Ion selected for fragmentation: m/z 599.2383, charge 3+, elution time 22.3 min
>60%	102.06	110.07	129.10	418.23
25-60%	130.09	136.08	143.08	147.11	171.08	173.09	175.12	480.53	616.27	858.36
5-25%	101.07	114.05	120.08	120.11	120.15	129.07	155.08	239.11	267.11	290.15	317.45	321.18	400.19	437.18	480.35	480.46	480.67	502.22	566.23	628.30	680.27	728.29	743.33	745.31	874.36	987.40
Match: QRDIDDDEENEM[+15.9949]DR
Match confidence: confident
PTMs: oxidation on M12
Calculated monoisotopic mass: 1794.6962 Da
Error: -1.8 ppm
Intensity explained: 36%
Bonds covered: 10 of 13
Peak assignments: 101.07 -> a1; 102.06 -> imm. E; 175.12 -> y1; 290.15 -> y2; 400.19 -> b3; 437.18 -> y3; 502.22 -> y4-CH4SO; 566.23 -> y4; 616.27 -> y5-CH4SO; 628.30 -> b5; 680.27 -> y5; 743.33 -> b6; 745.31 -> y6-CH4SO; 858.36 -> b7; 987.40 -> b8

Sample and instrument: organism=Drosophila melanogaster. Digestion: trypsin. The peptide ions were fragmented by HCD; the mass spectrometer was Q Exactive.